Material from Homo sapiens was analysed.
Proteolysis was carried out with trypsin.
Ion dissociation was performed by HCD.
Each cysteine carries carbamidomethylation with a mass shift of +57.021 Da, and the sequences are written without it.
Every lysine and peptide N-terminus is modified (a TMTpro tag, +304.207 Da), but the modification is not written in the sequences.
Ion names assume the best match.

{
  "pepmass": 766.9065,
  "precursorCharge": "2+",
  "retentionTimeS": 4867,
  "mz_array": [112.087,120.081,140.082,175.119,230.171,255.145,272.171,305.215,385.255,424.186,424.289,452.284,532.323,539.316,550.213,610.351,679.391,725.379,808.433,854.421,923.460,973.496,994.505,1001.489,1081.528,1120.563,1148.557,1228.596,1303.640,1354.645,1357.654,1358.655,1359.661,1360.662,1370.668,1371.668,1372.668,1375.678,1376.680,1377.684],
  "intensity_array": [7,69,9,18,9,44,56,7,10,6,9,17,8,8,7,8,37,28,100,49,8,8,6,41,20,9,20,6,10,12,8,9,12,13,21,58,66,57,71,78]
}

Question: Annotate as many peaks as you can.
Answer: 175.12 [y1 +R]; 272.17 [y2 +P]; 385.26 [y3 +I]; 532.32 [y4 +F]; 679.39 [y5 +F]; 808.43 [y6 +E]; 923.46 [y7 +D]; 994.51 [y8 +A]; 1081.53 [y9 +S]; 452.28 [b1 +F]; 539.32 [b2 +S]; 610.35 [b3 +A]; 725.38 [b4 +D]; 854.42 [b5 +E]; 1001.49 [b6 +F]; 1148.56 [b7 +F]; 255.15 [y2-17]; 424.29 [a1]; 973.50 [a6]; 1120.56 [a7]; 424.19 [int. EFF]; 112.09 [R-17 immonium]; 120.08 [F immonium]; 305.22 [whole tag]

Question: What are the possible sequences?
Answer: {"FSADEFFIPR": "high, 99%"}